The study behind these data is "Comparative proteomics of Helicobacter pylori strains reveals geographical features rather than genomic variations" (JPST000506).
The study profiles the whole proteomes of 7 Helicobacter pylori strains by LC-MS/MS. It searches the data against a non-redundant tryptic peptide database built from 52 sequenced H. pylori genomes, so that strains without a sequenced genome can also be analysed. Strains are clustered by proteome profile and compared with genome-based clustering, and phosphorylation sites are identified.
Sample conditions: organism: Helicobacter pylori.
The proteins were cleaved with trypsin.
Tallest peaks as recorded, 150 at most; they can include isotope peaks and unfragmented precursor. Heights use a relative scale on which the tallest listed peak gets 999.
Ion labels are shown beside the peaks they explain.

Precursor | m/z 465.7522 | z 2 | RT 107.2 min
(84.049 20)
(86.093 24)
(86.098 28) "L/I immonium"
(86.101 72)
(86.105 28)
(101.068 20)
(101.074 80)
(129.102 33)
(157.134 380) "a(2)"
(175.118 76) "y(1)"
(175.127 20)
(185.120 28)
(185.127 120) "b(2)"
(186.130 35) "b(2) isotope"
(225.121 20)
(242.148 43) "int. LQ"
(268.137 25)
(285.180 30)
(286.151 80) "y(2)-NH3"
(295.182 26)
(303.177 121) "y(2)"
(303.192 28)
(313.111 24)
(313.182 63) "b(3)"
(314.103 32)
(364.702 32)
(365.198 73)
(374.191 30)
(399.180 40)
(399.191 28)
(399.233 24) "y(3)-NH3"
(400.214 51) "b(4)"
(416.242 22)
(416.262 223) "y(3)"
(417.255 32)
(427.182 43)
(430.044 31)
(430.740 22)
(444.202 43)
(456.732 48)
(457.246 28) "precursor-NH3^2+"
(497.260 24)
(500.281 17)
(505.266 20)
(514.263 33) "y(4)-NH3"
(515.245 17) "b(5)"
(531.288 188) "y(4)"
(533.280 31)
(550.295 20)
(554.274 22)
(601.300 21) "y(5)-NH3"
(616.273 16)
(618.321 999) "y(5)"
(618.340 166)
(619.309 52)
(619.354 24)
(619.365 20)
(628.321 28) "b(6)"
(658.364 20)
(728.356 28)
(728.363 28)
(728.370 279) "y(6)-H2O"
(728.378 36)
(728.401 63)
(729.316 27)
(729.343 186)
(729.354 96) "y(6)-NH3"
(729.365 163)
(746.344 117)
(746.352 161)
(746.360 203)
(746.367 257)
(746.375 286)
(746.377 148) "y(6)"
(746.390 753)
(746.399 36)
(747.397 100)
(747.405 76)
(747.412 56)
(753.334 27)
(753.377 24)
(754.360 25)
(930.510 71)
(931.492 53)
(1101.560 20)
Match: ALQSDIQR (99%)
Mods: none
Calculated mass: 929.4930 Da
Intensity explained: 42%
Bond coverage: 6 of 7
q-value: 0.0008
Protein's organism: Helicobacter pylori
Measured neutral mass: 929.490 Da